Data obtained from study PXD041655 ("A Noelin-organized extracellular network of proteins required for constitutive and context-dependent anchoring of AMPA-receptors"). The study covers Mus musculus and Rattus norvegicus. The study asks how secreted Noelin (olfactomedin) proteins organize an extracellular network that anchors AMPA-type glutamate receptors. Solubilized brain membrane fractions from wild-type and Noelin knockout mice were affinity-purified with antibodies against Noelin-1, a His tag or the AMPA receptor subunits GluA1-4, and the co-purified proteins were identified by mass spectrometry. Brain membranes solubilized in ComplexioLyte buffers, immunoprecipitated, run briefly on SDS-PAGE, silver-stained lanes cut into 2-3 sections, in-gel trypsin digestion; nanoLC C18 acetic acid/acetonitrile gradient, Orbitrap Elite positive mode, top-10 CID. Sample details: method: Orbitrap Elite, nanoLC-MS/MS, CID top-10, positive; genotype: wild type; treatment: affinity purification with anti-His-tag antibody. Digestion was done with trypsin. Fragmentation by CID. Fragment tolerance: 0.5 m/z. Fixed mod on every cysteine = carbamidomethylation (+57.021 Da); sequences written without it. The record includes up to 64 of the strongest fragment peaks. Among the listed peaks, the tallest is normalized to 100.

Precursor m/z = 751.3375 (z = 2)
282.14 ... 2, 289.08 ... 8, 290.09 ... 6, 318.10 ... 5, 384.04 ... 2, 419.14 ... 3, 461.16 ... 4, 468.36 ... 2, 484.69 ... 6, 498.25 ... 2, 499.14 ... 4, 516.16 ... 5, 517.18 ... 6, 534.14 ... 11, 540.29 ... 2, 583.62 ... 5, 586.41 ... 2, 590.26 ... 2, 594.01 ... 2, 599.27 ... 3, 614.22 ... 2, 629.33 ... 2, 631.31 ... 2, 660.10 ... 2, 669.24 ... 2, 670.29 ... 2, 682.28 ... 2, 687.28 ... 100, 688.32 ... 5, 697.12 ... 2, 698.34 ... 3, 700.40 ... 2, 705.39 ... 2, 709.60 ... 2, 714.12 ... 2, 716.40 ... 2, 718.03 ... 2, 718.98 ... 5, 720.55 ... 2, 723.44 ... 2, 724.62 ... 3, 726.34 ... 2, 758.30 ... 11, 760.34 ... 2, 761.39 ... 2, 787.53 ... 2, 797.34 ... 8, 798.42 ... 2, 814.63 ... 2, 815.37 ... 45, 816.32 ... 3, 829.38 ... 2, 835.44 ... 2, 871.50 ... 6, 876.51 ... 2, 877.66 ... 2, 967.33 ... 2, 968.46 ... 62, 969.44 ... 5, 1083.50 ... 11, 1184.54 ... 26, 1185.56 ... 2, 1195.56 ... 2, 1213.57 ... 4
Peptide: WMTDPLAPEGDNR
Confidence: 0.99
PTMs: none
Elemental formula: C64H96N18O22S
Neutral mass: 1500.660 Da
Residues whose order the peaks leave open: W1-M2, G10-D11, N12-R13
Labelled peaks:
y2	289.08
y4	461.16
y5	590.26
y6	687.28
y7	758.30
y8	871.50
y9	968.46
y9++	484.69
y10	1083.50
y11	1184.54
b2	318.10
b3	419.14
b4	534.14
b5	631.31
b7	815.37
b11	1213.57
y6-NH3	670.29
b4-H2O	516.16
b4-NH3	517.18
b7-H2O	797.34
y6 iso1	688.32
b7-H2O iso1	798.42
b7 iso1	816.32
y9 iso1	969.44
y11 iso1	1185.56